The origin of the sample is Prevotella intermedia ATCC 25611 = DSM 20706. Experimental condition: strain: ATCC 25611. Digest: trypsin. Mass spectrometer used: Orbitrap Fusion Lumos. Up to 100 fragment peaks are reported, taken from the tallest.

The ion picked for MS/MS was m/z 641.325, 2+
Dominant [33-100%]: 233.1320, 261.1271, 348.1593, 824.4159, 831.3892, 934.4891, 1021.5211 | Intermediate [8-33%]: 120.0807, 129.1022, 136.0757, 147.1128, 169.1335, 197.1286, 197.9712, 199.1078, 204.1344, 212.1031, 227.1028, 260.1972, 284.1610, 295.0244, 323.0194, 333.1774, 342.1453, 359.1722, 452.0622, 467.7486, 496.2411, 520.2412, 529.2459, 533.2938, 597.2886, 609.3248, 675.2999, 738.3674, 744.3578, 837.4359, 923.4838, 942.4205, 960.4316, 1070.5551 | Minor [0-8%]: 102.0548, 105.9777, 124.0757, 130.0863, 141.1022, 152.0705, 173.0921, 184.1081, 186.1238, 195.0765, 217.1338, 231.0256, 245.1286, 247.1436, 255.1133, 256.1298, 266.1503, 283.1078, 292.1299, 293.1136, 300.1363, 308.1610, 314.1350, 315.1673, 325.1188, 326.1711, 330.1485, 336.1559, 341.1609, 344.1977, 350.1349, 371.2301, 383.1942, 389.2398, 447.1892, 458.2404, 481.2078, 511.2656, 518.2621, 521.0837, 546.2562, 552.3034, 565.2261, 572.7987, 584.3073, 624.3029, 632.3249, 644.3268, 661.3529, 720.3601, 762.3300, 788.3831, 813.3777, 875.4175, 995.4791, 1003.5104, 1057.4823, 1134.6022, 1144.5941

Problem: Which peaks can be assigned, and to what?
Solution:
ion	m/z
y1+ +K	147.11
y2+ +L	260.20
y3+ +E	389.24
y4+ +Y	552.30
y5+ +G	609.32
y6+ +E	738.37
y7+ +V	837.44
y8+ +P	934.49
y8++	467.75
y9+ +S	1021.52
y9++	511.27
y10+ +I	1134.60
b2+ +M[Oxidation]I	261.13
b3+ +S	348.16
y1-H2O+	129.10
y1-NH3+	130.09
y3-H2O+	371.23
y6-H2O+	720.36
y9-H2O+	1003.51
b2-CH4SO+	197.13
b3-CH4SO+	284.16
b3-H2O+	330.15
a2+	233.13
precursor-H2O++	632.32
int PVE-H2O	308.16
int PVE	326.17
int EGY	350.13
int PVEG	383.19
int PVEGY	546.26
int PVEGYE	675.30
Imm-E	102.05
Imm-Y	136.08

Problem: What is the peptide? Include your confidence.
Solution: M[Oxidation]ISPVEGYELK, secure
Likely interfering peptide: NPFVYQGTDLK (2+), giving b2+ 212.10, b3+ 359.17, b4+ 458.24, y5+ 533.29, y6+ 661.35, y7+ 824.42, y8+ 923.48, y9+ 1070.56